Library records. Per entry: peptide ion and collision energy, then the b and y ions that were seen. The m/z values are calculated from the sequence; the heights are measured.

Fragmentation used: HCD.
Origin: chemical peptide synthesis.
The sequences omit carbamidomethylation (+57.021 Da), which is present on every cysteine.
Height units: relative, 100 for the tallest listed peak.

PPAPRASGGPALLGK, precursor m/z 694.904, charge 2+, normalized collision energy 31
147.113 18 y1+
195.113 5 b2+
204.134 73 y2+
266.150 10 b3+
317.218 50 y3+
363.203 1 b4+
396.212 4 b9++
430.302 13 y4+
444.738 4 b10++
480.257 70 b11++
501.340 1 y5+
519.304 2 b5+
536.799 100 b12++
562.333 4 y12++
590.341 2 b6+
593.341 34 b13++
597.851 5 y13++
621.851 10 b14++
646.378 44 y14++
677.373 2 b7+
712.435 1 y8+
734.394 3 b8+
791.416 8 b9+
799.467 1 y9+
870.504 1 y10+
888.469 1 b10+
959.506 33 b11+
1072.590 43 b12+
1123.658 6 y12+
1185.674 28 b13+
1194.695 4 y13+
1242.695 11 b14+
1291.748 9 y14+

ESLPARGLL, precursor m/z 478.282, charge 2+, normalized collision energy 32
132.102 7 y1+
217.082 8 b2+
245.186 1 y2+
313.703 36 y6++
370.245 2 y7++
458.309 3 y4+
529.346 11 y5+
626.398 100 y6+
711.378 1 b7+
739.482 8 y7+
824.462 1 b8+
826.515 2 y8+

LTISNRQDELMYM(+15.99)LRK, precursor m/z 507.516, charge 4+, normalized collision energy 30
147.113 21 y1+
215.139 63 b2+
363.702 23 y5++
416.298 17 y3+
429.222 13 y6++
464.746 11 b8++
485.764 4 y7++
529.267 11 b9++
550.286 4 y8++
563.333 26 y4+
567.280 45 y13+++
604.975 100 y14+++
638.657 61 y15+++
726.397 68 y5+
806.900 6 y12++
850.416 100 y13++
857.437 46 y6+
957.482 10 y15++
970.521 5 y7+
1057.527 11 b9+

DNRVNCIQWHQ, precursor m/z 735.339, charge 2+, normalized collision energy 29
147.076 31 y1+
230.077 1 b2+
284.135 100 y2+
380.164 6 b6++
386.178 7 b3+
436.706 4 b7++
470.215 28 y3+
485.247 5 b4+
500.735 9 b8++
593.775 10 b9++
598.273 13 y4+
599.290 8 b5+
620.804 2 y9++
662.304 60 b10++
677.825 83 y10++
711.357 4 y5+
759.320 9 b6+
871.388 4 y6+
872.404 23 b7+
985.431 4 y7+
1000.463 58 b8+
1084.499 3 y8+
1186.542 55 b9+
1323.601 5 b10+

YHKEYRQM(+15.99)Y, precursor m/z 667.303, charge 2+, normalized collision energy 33
301.130 100 b2+
429.224 5 b3+
517.242 8 y7++
558.267 6 b4+
576.766 6 b8++
585.772 46 y8++
776.340 18 y5+
905.382 36 y6+
1033.477 69 y7+